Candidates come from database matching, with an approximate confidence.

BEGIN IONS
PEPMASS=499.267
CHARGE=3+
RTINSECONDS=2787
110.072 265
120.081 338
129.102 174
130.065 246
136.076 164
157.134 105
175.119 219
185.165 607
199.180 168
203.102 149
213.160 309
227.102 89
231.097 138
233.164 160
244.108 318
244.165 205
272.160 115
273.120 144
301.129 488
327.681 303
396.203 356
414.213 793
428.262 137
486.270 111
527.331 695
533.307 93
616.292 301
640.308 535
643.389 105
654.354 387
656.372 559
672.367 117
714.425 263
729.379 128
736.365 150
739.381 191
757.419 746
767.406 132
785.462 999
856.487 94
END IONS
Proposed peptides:
1. HYIPEVTEVRPVG	very high, 99%
PTMs: none
Chemical formula: C68H106N18O20
Theoretical neutral mass: 1494.7831 Da
Bond coverage: 8 of 12
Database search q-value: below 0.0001
From protein: Nitrogen-fixing NifU domain protein (Pden_0531, A1AZE9)
Neutral mass: 1494.779 Da
Order not fixed by the main ion series: H1-Y2, P4-E5, P11-G13
Peak identities:
- y3, 272.160
- y4, 428.262
- y5, 527.331
- y6, 656.372
- y7, 757.419
- y8, 856.487
- b2, 301.129
- b3, 414.213
- b5, 640.308
- b6, 739.381
- b3-H2O, 396.203
- internal TE-CO, 203.102
- internal PE, 227.102
- internal TE, 231.097
- internal TEVR, 486.270
- imm H, 110.072
- imm Y, 136.076

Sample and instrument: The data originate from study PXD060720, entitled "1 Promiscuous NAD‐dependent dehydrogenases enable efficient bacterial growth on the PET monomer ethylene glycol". The analysed material came from Paracoccus denitrificans SD1. Experimental condition: material: cells. The peptides come from proteins digested with trypsin. Which instrument and fragmentation? Orbitrap Exploris 480 and HCD.